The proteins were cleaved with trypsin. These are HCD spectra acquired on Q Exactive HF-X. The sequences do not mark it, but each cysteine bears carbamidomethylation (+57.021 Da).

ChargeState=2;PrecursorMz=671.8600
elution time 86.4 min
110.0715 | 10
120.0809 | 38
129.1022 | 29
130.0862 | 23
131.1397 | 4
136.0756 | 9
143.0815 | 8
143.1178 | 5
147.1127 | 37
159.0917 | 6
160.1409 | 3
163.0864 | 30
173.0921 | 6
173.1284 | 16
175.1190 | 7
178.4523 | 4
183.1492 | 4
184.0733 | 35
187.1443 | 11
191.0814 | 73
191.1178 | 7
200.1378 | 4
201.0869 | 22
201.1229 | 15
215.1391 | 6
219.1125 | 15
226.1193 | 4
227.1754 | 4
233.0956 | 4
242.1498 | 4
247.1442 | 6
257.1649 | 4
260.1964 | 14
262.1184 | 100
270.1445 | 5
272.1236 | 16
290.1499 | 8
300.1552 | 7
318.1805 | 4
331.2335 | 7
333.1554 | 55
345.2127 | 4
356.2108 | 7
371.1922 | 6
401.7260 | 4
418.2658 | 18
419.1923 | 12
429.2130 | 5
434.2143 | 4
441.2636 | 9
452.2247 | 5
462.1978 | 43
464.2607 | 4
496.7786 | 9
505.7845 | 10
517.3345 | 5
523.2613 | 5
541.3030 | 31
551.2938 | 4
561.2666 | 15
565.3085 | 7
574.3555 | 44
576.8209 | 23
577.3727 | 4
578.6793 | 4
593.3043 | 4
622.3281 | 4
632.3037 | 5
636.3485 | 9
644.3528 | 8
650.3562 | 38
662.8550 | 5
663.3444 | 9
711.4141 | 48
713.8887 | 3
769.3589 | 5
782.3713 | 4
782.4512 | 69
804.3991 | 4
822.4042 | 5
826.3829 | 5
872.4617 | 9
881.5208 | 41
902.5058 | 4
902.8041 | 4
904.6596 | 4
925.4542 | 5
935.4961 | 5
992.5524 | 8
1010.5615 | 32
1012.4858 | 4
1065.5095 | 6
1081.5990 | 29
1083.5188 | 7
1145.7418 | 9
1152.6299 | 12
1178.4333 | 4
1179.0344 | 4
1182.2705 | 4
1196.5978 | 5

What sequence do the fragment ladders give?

The precursor sits at m/z 671.8600 with charge 2+, so the neutral mass is 1341.705 Da.

Reading from the C-terminal end, the y series starts at water plus a proton (19.018):
y1 147.1127: +128.0949 = K
y2 260.1964: +113.0837 = L/I
y3 331.2335: +71.0371 = A
y4 418.2658: +87.0323 = S
y5 517.3345: +99.0687 = V
y6 574.3555: +57.0210 = G
y7 711.4141: +137.0586 = H
y8 782.4512: +71.0371 = A
y9 881.5208: +99.0696 = V
y10 1010.5615: +129.0407 = E
y11 1081.5990: +71.0375 = A
y12 1152.6299: +71.0309 = A
Step from the last y ion to MH+: 190.08 = F with the terminal +43.01

b series, read from the N-terminus, beginning at a proton (1.007):
b1 191.0814: +190.0741 = F with the terminal +43.01
b2 262.1184: +71.0370 = A
b3 333.1554: +71.0370 = A
b4 462.1978: +129.0424 = E
b5 561.2666: +99.0688 = V
b6 632.3037: +71.0371 = A
b7 769.3589: +137.0552 = H
b8 826.3829: +57.0240 = G
b9 925.4542: +99.0713 = V
b10 1012.4858: +87.0316 = S
b11 1083.5188: +71.0330 = A
b12 1196.5978: +113.0790 = L/I
Whole peptide (MH+, less water) minus the last b ion: 128.10 = K

It matches (+43.01)-FAAEVAHGVSALK, which is 1341.704 Da by calculation. Caveat: nothing in these steps tells L from I.

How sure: high, 90%
Fragment annotation: 110.0715 is imm. H, 120.0809 is imm. F, 129.1022 is y1-H2O, 130.0862 is y1-NH3, 143.0815 is int(AA), 147.1127 is y1, 163.0864 is a1, 173.0921 is int(AE-CO), 191.0814 is b1, 201.0869 is int(AE), 260.1964 is y2, 262.1184 is b2, 272.1236 is int(AAE), 300.1552 is int(AEV), 331.2335 is y3, 333.1554 is b3, 356.2108 is y7 2+, 371.1922 is int(AAEV), 418.2658 is y4, 441.2636 is y9 2+, 462.1978 is b4, 496.7786 is y10-H2O 2+, 505.7845 is y10 2+, 517.3345 is y5, 541.3030 is y11 2+, 561.2666 is b5, 574.3555 is y6, 576.8209 is y12 2+, 632.3037 is b6, 662.8550 is parent-H2O 2+, 663.3444 is parent-NH3 2+, 711.4141 is y7, 769.3589 is b7, 782.4512 is y8, 826.3829 is b8, 881.5208 is y9, 925.4542 is b9, 992.5524 is y10-H2O, 1010.5615 is y10, 1012.4858 is b10, 1065.5095 is b11-H2O, 1081.5990 is y11, 1083.5188 is b11, 1152.6299 is y12, 1196.5978 is b12